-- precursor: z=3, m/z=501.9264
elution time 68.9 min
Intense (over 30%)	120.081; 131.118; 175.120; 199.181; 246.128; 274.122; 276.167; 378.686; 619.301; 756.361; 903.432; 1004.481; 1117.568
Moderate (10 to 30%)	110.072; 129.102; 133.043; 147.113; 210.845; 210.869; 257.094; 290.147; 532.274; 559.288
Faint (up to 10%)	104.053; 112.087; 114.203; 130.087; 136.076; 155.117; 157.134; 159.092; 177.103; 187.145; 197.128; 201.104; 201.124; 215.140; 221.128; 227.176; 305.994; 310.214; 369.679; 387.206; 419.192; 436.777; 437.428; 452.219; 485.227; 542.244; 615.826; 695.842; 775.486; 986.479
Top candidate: IC[+57.0215]IITFHSLEDR 0.99
Chemical formula: C66H106N18O20S | Theoretical neutral mass: 1502.7551 Da | Intensity explained: 72% | Cleavages seen: 11 of 11 | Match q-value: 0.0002 | Source protein: Ribosomal RNA small subunit methyltransferase H (rsmH, Q182Z2) | Protein positions: 238-249 | Protein's organism: Clostridioides difficile
Interpreted peaks: immonium H 110.072, immonium R-NH3 112.087, immonium F 120.081, immonium C(cam) 133.043, y1 175.120, int(IT-CO) 187.145, int(IT-H2O) 197.128, int(II-CO) 199.181, int(SL) 201.124, int(IT) 215.140, int(II) 227.176, a2 246.128, b2 274.122, y2 290.147, y6-H2O 2+ 369.679, y6 2+ 378.686, b3 387.206, y3 419.192, y7 2+ 452.219, y4 532.274, y9 2+ 559.288, y10 2+ 615.826, y5 619.301, y11 2+ 695.842, y6 756.361, y7 903.432, y8-H2O 986.479, y8 1004.481, y9 1117.568

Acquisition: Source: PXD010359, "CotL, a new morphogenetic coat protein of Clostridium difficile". Taxonomy: Clostridioides difficile 630. The sample: strain: 630; material: spores; extract: total spore proteins, urea 8 M. For digestion, trypsin was used. The mass spectrometer used was Q Exactive HF, with HCD as the fragmentation method.